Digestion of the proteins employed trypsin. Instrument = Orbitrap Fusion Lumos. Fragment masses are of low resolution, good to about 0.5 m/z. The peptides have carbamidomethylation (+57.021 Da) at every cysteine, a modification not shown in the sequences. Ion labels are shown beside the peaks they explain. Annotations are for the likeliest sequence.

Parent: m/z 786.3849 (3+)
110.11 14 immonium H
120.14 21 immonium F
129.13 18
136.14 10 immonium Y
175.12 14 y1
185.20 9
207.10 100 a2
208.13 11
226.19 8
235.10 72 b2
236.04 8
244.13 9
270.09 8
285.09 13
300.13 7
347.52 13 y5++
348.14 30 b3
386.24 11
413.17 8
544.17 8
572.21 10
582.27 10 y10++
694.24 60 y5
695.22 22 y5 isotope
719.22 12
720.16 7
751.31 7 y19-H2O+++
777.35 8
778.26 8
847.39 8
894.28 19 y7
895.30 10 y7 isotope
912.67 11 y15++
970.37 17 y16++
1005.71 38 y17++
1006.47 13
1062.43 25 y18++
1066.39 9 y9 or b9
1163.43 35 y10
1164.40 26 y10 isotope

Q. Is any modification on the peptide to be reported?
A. Modifications to report: none.

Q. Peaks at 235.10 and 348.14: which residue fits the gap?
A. Gap: 113.04 | Match: leucine or isoleucine (L/I) | Residue mass: 113.08

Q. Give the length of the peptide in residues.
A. 20 amino acid residues.

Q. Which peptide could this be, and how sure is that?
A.
1) SFIADFTHFKPGDTVPQMYR 99%

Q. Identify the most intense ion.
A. The signal at m/z 207.10 is annotated a2: the first 2 residues (SF), charge 1+, minus CO.

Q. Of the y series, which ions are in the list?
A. y1, y5, y7, y10, y15, y16, y17 and y18.